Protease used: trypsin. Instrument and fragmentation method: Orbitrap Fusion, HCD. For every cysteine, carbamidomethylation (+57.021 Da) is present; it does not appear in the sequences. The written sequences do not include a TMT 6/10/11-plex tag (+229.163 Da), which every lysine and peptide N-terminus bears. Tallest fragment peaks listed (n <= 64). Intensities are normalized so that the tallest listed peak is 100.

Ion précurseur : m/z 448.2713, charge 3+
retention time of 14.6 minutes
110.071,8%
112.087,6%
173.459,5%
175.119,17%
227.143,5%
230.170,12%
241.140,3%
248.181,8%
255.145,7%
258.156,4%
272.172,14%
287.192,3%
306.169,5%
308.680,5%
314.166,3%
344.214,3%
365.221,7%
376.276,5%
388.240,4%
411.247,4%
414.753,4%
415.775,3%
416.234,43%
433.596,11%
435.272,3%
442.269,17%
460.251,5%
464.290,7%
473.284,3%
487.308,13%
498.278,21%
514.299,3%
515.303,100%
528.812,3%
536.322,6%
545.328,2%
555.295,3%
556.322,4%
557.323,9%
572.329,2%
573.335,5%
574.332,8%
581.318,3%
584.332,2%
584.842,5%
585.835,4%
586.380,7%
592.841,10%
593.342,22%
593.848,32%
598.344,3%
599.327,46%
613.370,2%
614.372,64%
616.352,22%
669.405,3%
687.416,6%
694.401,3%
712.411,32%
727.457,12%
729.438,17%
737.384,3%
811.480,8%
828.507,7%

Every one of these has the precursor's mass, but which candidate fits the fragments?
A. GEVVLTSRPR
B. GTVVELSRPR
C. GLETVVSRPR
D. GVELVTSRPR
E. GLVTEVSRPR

Answer A: GEVVLTSRPR.

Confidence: confident
Peak labels: 112.087 [imm R-NH3], 175.119 [y1], 230.170 [cleaved tag], 255.145 [y2-NH3], 258.156 [y4^2+], 272.172 [y2], 287.192 [b1], 308.680 [y5^2+], 365.221 [y6^2+], 388.240 [a2], 411.247 [y3-NH3], 414.753 [y7^2+], 416.234 [b2], 442.269 [prec-H2O^3+], 464.290 [y8^2+], 487.308 [a3], 498.278 [y4-NH3], 515.303 [b3], 528.812 [y9^2+], 536.322 [b8^2+], 584.842 [b9^2+], 586.380 [a4], 598.344 [y5-H2O], 599.327 [y5-NH3], 614.372 [b4], 616.352 [y5], 712.411 [y6-NH3], 727.457 [b5], 729.438 [y6], 811.480 [y7-NH3], 828.507 [b6]